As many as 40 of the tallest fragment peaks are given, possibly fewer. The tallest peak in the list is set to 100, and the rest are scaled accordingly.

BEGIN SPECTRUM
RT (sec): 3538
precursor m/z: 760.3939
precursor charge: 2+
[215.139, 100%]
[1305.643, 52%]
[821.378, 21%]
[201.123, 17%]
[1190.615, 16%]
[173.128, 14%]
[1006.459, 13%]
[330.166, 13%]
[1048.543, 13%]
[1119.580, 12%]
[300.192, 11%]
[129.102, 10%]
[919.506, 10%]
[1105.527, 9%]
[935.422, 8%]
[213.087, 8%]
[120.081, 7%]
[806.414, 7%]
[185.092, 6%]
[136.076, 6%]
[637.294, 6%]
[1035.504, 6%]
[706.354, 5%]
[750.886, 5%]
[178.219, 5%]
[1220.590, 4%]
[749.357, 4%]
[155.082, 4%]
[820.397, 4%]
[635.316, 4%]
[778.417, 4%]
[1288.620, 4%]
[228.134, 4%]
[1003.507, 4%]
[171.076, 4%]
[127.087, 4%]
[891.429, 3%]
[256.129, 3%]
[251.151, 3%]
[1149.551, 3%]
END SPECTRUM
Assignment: SLVANPSHLEAADPV
P(correct): 0.99
Other contenders: n/a
Molecular formula: C66H106N18O23
Theoretical neutral mass: 1518.7678 Da
Precursor error: +3.6 ppm
Bonds covered: 10 of 14
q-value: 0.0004
From protein: 2-oxoglutarate dehydrogenase complex component E1 (OGDH, Q02218)
Observed mass: 1518.773 Da
Order not fixed by the main ion series: S1-L2, P6-H8, P14-V15
Matched peaks:
173.128,a(2)
185.092,internal PS
201.123,b(2)
213.087,internal DP
215.139,y(2)
251.151,internal HL
300.192,b(3)
330.166,y(3)
635.316,internal PSHLEA
778.417,a(8)
806.414,b(8)
919.506,b(9)
1035.504,y(10)
1048.543,b(10)
1119.580,b(11)
1149.551,y(11)
1190.615,b(12)
1220.590,y(12)
1288.620,b(13)-NH3
1305.643,b(13)

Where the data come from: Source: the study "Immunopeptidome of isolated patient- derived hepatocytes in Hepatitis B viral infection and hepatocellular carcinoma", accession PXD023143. organism=Homo sapiens. Recorded for this sample: extract: HLA-I bound peptides (immunoprecipitation). The peptides went into the measurement without being digested by a protease. Data were collected with HCD fragmentation on Orbitrap Fusion Lumos.